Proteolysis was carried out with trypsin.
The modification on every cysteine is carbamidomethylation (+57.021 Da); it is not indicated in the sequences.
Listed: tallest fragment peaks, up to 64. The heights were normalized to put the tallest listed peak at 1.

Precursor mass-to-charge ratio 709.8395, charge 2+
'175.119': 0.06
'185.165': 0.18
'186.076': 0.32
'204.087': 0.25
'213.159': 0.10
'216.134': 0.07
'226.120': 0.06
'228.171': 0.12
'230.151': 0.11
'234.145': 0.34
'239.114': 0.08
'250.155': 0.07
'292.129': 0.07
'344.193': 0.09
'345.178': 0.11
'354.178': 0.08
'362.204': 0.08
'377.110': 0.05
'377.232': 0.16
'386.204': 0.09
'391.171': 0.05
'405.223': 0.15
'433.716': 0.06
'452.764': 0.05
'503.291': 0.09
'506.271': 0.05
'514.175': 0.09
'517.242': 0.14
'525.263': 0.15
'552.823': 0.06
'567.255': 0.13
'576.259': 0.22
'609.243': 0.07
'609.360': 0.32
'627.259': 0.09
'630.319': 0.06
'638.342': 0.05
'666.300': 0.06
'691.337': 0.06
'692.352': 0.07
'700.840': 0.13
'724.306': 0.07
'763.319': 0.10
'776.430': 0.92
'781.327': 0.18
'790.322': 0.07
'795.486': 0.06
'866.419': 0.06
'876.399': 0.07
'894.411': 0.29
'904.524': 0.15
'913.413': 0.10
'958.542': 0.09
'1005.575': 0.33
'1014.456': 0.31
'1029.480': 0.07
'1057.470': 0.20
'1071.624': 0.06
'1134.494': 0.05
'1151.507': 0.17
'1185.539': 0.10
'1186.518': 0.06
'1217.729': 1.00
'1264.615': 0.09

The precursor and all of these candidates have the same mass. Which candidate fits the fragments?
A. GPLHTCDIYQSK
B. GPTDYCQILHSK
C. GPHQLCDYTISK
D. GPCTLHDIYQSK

A fits best. Match counts for b and y ions: 17 for A, 3 for B, 3 for C and 11 for D.

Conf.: 99%
Fragment ions:
- y2, 234.15
- y8, 1014.46
- b8, 894.41
- y9^2, 576.26
- b9, 1057.47
- b7, 781.33
- y9, 1151.51
- a4, 377.23
- y4, 525.26
- b4, 405.22
- prec-H2O^2, 700.84
- y9-H2O^2, 567.26
- y3-NH3, 345.18
- y7, 913.41
- b10, 1185.54
- b7-H2O, 763.32
- y10, 1264.62
- y3-H2O, 344.19
- y3, 362.20
- b3-H2O, 250.16
- a9, 1029.48
- y2-H2O, 216.13
- b8-H2O, 876.40
- int PLHTCD, 724.31
- a8, 866.42
- b6, 666.30
- b5, 506.27
- y5, 638.34
- y9-NH3, 1134.49
- b7^2, 391.17
- int TCD, 377.11